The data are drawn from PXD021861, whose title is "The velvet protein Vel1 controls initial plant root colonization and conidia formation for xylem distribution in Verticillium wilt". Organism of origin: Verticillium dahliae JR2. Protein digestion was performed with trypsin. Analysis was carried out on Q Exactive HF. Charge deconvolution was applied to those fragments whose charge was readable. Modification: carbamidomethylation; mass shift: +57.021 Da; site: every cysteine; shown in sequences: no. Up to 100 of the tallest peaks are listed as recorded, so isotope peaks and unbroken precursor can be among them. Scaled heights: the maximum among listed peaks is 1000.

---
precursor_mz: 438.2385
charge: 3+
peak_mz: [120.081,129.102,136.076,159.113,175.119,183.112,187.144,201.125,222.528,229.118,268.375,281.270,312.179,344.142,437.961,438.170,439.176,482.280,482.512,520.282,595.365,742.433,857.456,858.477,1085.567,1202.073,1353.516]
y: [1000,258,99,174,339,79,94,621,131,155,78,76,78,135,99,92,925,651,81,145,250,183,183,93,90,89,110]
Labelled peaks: 175.119 -> y1, 312.179 -> y2, 482.280 -> y4, 595.365 -> y5, 742.433 -> y6, 857.456 -> y7, 1085.567 -> y9, 201.125 -> int(DI-CO), 229.118 -> int(DI), 344.142 -> int(DID), 120.081 -> Imm-F
Proposed sequence: GAVDIDFLGLHR - secure, 99%
Mass error: +0.1 ppm; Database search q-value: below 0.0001; Measured neutral mass: 1311.694 Da